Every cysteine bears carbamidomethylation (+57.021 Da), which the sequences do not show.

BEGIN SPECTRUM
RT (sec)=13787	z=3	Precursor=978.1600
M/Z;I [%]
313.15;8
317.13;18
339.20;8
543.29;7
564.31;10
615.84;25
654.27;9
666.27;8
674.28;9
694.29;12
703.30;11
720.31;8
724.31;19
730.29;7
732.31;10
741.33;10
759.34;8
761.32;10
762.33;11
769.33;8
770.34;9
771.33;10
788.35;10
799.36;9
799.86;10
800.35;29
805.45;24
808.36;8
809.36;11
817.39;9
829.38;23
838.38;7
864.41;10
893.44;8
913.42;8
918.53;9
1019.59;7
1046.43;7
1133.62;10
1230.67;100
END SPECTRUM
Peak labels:
| m/z | ion |
|---|---|
| 313.15 | PNT internal |
| 317.13 | b3 |
| 339.20 | y5^2 |
| 543.29 | b5 |
| 564.31 | y4 |
| 615.84 | y10^2 |
| 799.36 | b7-H2O |
| 800.35 | b7-H2O isotope |
| 805.45 | y6 |
| 913.42 | b8-NH3 |
| 918.53 | y7 |
| 1019.59 | y8 |
| 1133.62 | y9 |
| 1230.67 | y10 |
Assignment: MGQIICNLGDNLGSDLPNTLQIFLER selected as M+1 - 0.65 or MGQIICNLGDN[Deamidated]LGSDLPNTLQIFLER - 0.20 or MGQIICN[Deamidated]LGDNLGSDLPNTLQIFLER - 0.05
From protein: Cullin-associated NEDD8-dissociated protein 1 (CAND1, Q86VP6); Taxon: Homo sapiens; Neutral mass: 2931.458 Da (M+1 peak)

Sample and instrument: The sample is from Homo sapiens. Recorded for this sample: material: cultured cells; medium: RPMI 1640 with 10% fetal calf serum. Fragmentation technique: HCD.